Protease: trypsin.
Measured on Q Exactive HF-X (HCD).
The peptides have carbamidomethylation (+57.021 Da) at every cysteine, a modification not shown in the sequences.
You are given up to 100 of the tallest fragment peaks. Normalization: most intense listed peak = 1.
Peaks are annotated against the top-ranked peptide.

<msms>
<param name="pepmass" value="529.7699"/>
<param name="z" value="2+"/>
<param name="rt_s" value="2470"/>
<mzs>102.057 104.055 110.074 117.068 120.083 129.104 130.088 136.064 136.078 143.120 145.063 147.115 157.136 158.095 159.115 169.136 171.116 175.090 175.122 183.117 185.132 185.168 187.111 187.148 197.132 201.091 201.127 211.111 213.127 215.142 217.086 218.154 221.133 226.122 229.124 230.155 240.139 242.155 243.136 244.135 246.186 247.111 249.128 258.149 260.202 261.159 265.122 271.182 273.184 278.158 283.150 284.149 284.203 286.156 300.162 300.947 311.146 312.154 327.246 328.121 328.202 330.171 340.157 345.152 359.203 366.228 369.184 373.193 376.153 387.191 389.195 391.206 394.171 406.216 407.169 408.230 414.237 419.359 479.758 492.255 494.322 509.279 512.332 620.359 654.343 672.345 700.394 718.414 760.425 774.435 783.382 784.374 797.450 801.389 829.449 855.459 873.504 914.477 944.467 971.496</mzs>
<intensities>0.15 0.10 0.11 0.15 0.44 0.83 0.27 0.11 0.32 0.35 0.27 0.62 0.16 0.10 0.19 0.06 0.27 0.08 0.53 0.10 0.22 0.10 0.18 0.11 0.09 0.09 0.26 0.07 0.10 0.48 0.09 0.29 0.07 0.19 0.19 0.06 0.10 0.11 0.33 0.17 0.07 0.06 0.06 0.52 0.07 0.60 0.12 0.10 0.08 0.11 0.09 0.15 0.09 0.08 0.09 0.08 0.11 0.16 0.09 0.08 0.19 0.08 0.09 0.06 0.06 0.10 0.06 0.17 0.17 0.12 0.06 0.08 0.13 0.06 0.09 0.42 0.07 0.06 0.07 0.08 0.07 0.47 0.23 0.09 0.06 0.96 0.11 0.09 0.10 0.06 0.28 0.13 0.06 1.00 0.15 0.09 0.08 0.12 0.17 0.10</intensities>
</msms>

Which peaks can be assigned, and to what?
mz,ion
147.115,y(1)
261.159,y(2)
408.230,y(3)
509.279,y(4)
672.345,y(5)
801.389,y(6)
914.477,y(7)
971.496,y(8)
145.063,b(2)
258.149,b(3)
387.191,b(4)
129.104,y(1)-H2O
130.088,y(1)-NH3
244.135,y(2)-NH3
391.206,y(3)-NH3
492.255,y(4)-NH3
783.382,y(6)-H2O
240.139,b(3)-H2O
369.184,b(4)-H2O
117.068,a(2)
230.155,a(3)
300.162,internal-GLE
102.057,imm E
120.083,imm F
136.078,imm Y

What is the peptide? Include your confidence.
SGLEYTFNK, probability 0.99

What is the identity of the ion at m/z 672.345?
Peak m/z 672.345 -> y(5): the last 5 residues (YTFNK), charge 1+.

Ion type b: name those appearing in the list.
b2, b3 and b4.